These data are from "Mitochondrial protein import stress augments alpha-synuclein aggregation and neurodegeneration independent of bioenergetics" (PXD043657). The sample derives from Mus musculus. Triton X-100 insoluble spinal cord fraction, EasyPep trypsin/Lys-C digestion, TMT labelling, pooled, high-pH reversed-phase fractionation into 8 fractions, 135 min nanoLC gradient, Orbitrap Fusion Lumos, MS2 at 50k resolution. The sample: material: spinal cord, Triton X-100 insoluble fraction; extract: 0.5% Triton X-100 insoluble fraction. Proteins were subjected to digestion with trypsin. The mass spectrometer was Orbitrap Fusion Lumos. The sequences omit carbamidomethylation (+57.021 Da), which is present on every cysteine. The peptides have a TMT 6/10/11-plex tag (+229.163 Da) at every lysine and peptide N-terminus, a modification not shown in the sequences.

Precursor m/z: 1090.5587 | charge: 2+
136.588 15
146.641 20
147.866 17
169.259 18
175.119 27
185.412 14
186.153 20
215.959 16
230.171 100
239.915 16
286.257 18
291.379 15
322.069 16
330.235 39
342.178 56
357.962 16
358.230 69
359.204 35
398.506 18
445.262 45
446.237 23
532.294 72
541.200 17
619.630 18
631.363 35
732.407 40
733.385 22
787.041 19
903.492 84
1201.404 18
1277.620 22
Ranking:
1) QSSVTSQSQDVASLSSPSR (confidence 0.99)
PTMs: only the fixed ones
Chemical formula: C85[13C]4H151N26[15N]O36
Mass error: +5.0 ppm
Matched intensity: 70%
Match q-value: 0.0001
Precursor neutral mass: 2179.103 Da
Interpreted peaks: 175.119 y1 | 230.171 cleaved tag | 330.235 a1 | 342.178 y3-NH3 | 358.230 b1 | 359.204 y3 | 445.262 b2 | 446.237 y4 | 532.294 b3 | 631.363 b4 | 732.407 b5 | 733.385 y7 | 903.492 y9 | 1277.620 b10